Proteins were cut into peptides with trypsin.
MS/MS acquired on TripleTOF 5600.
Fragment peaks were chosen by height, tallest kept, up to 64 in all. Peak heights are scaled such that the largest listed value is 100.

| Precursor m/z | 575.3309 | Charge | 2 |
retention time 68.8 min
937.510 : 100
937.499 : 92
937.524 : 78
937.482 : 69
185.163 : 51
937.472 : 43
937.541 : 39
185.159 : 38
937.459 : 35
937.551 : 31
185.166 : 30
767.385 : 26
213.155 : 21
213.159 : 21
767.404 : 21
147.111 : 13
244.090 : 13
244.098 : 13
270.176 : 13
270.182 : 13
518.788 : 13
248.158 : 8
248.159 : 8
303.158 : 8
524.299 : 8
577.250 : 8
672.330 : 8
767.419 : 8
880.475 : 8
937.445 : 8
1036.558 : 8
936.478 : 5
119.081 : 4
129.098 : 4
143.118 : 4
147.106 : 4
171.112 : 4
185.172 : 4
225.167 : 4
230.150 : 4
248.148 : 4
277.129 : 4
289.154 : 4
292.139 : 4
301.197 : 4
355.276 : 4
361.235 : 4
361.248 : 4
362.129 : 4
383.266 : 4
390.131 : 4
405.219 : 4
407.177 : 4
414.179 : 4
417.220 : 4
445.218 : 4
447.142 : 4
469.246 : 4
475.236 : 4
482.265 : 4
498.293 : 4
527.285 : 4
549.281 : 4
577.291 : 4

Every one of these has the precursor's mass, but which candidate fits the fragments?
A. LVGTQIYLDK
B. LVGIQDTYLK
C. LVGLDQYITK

Answer: C (LVGLDQYITK).

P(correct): 99%
Assignments:
ion	m/z
y1 +K	147.111
y2 +T	248.159
y3 +I	361.248
y4 +Y	524.299
y6 +DQ	767.385
y7 +L	880.475
y8 +G	937.499
y8(2+)	469.246
y9 +V	1036.558
y9(2+)	518.788
b2 +LV	213.159
b3 +G	270.182
b4 +L	383.266
b5 +D	498.293
y2-18	230.150
a2	185.166